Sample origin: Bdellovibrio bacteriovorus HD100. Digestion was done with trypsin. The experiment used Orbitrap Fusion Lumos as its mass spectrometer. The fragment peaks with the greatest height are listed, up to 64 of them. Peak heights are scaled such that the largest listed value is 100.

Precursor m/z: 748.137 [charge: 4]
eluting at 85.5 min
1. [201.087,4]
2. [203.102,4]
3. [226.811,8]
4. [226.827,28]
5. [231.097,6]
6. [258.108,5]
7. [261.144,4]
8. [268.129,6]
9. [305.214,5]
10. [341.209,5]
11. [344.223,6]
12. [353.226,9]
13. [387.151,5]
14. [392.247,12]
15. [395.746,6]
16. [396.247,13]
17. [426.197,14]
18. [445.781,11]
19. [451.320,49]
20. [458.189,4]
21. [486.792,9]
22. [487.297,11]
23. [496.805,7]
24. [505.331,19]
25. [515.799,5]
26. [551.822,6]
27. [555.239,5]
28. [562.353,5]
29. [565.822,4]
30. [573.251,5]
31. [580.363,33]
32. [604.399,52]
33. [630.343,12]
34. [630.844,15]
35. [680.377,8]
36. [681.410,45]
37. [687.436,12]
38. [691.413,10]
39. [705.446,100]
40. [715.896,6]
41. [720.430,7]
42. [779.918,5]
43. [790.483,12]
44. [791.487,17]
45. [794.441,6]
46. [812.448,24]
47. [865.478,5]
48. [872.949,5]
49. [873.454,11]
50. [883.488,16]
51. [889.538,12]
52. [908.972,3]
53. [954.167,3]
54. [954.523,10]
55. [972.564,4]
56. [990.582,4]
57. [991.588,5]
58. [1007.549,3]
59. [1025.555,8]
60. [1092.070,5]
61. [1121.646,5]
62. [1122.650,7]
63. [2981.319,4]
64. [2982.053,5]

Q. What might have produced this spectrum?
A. (tmtpro)-SLVTPSTGTEVAEADAMAAAMTEK(tmtpro)
Probability correct: 0.99

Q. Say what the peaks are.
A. 201.09 int(AE), 203.10 int(TE-CO), 231.10 int(TE), 258.11 int(ADA), 305.21 intact tag, 341.21 y3 2+, 387.15 int(AEAD), 392.25 b1, 451.32 y1, 505.33 b2, 562.35 y2-H2O, 573.25 int(PSTGTE), 580.36 y2, 604.40 b3, 681.41 y3, 687.44 b4-H2O, 705.45 b4, 794.44 y4-H2O, 812.45 y4, 865.48 y5-H2O, 883.49 y5, 889.54 b6, 954.52 y6, 972.56 b7-H2O, 990.58 b7, 991.59 b7 isotope, 1007.55 y7-H2O, 1025.56 y7

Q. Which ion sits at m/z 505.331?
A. m/z 505.331 = b2; the first 2 residues (SL), charge 1+.